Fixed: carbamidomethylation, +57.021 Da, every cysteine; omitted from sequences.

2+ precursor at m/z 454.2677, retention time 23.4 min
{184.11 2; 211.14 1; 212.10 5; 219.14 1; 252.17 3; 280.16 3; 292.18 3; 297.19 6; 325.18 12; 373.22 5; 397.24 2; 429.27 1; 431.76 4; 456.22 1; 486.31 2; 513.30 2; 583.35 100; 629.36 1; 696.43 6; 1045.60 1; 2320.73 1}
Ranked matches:
1) NPISHVLK - uncertain
Neutral mass: 906.521 Da
Interpreted peaks: {"y5+": 583.35, "y5++": 292.18, "y6+": 696.43, "y7++": 397.24, "b2+": 212.10, "b3+": 325.18, "a2+": 184.11, "a3+": 297.19, "int. PI": 211.14}

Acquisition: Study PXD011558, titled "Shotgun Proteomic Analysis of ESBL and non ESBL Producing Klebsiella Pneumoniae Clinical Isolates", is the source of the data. Sample organism: Klebsiella pneumoniae subsp. pneumoniae KP5-1. The sample was digested using trypsin. Acquired on TripleTOF 5600.